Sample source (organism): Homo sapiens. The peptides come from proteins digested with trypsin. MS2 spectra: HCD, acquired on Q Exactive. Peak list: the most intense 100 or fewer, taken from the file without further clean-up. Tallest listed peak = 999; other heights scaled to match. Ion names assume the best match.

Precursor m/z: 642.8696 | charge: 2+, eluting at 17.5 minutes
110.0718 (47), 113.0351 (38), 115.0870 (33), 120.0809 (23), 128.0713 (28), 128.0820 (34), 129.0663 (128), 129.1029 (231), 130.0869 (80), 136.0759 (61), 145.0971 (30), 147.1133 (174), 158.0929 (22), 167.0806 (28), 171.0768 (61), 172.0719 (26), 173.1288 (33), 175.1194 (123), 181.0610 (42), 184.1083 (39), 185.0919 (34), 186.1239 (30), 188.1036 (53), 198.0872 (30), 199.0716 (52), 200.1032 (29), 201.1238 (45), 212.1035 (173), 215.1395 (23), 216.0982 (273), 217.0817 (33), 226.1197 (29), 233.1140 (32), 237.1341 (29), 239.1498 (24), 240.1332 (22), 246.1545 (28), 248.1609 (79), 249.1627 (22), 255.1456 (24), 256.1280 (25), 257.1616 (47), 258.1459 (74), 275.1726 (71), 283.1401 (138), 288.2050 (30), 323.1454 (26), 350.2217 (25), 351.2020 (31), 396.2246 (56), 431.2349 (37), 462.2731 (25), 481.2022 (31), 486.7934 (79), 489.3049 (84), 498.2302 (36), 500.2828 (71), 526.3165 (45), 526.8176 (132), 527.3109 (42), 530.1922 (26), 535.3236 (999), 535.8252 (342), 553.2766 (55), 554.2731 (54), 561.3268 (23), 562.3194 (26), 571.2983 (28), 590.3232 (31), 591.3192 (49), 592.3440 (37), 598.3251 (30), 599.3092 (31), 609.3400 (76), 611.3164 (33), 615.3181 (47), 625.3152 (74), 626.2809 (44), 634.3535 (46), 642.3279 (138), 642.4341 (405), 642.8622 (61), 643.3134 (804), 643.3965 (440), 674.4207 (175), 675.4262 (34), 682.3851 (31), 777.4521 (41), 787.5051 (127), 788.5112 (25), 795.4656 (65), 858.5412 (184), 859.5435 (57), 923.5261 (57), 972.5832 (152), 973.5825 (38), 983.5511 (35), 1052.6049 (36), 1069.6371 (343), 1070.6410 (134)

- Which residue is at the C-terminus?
  Lysine, i.e. K.

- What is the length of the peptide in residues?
  Residues: 11.

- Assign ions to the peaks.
  535.32 (y(9)^2), 1069.64 (y(9)), 535.83 (y(9)^2+i), 216.10 (b(2)), 129.10 (y(1)-H2O), 858.54 (y(7)), 674.42 (y(5)), 147.11 (y(1)), 212.10 (internal NP), 972.58 (y(8)), 283.14 (internal PNA), 1070.64 (y(9)+i), 787.51 (y(6)), 489.30 (y(4)), 130.09 (y(1)-NH3), 486.79 (y(8)^2), 258.15 (y(2)-NH3), 275.17 (y(2)), 859.54 (y(7)+i), 396.22 (internal PNAI), 188.10 (a(2)), 199.07 (b(2)-NH3), 257.16 (y(2)-H2O), 634.35 (precursor-NH3^2), 526.32 (y(9)-H2O^2), 184.11 (internal NP-CO), 973.58 (y(8)+i), 592.34 (y(10)^2), 498.23 (b(5)), 1052.60 (y(9)-NH3), 675.43 (y(5)+i), 611.32 (b(6)), 481.20 (b(5)-NH3), 682.39 (internal PNAIK(cam)T), 198.09 (b(2)-H2O), 788.51 (y(6)+i), 215.14 (internal TI)

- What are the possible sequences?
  {"TNPNAIK(cam)TIQK": "90%"}

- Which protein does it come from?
  Phosphoenolpyruvate carboxykinase, cytosolic [GTP] (PCK1, P35558), residues 343 to 353.

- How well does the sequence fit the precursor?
  Referenced to the computed m/z of 642.8672, the error is +3.8 ppm.

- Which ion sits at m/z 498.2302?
  For m/z 498.2302, the assignment is b(5): the first 5 residues (TNPNA), charge 1+.